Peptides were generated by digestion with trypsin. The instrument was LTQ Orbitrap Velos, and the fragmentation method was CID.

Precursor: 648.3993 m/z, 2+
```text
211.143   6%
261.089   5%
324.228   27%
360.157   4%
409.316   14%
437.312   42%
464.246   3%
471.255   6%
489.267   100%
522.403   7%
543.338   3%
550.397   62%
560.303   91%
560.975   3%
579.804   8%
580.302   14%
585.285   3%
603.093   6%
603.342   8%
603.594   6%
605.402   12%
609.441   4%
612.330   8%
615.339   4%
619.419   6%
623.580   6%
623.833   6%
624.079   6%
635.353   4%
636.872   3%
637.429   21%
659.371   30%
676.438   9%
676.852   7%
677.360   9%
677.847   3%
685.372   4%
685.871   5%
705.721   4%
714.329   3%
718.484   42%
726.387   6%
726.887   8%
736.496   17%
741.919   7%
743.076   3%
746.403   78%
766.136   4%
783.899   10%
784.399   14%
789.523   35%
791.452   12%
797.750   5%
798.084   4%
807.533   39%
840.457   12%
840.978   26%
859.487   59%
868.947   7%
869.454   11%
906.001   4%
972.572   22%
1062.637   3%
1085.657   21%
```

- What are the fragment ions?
  489.27 -> y5, 560.30 -> y6, 746.40 -> y8, 550.40 -> b5, 859.49 -> y9, 437.31 -> b4, 718.48 -> b7-18, 807.53 -> b8, 789.52 -> b8-18, 659.37 -> y7, 324.23 -> b3, 972.57 -> y10, 1085.66 -> y11, 637.43 -> b6, 736.50 -> b7, 409.32 -> a4, 522.40 -> a5, 211.14 -> b2, 471.26 -> y5-18, 619.42 -> b6-18

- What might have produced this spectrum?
  - PLLILSVAPGTSK (firm, 99%)